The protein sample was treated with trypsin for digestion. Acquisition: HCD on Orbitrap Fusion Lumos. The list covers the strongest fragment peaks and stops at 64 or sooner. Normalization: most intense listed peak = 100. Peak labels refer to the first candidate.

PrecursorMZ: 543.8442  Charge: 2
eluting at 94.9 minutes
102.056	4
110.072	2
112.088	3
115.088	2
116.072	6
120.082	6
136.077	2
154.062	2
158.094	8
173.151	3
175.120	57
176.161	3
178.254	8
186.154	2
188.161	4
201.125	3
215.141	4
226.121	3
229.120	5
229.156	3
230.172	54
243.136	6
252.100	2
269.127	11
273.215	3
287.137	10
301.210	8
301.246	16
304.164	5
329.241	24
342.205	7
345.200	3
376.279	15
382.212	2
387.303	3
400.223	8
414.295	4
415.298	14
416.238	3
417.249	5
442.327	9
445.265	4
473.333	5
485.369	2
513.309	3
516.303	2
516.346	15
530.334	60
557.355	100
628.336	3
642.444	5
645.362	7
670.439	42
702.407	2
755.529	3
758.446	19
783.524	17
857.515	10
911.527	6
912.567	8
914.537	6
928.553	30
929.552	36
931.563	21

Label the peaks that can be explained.
102.06 imm. E
112.09 imm. R-NH3
158.09 y1-NH3
175.12 y1
201.13 ID-CO internal
215.14 LE-CO internal
229.12 ID internal
230.17 cleaved tag
243.14 LE internal
287.14 y2-NH3
301.25 a1
304.16 y2
329.24 b1
342.21 IDI internal
400.22 y3-NH3
417.25 y3
442.33 b2
513.31 y4-NH3
530.33 y4
557.36 b3
628.34 y5-NH3
642.44 a4
645.36 y5
670.44 b4
755.53 a5
758.45 y6
783.52 b5
912.57 b6

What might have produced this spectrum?
(+229.16)-VIDILER
Assignment confidence: 99%

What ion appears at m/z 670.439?
It is b4 at m/z 670.439: the first 4 residues (VIDI), charge 1+.

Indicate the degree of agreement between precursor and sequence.
Referenced to the computed m/z of 543.8397, the error is +8.4 ppm.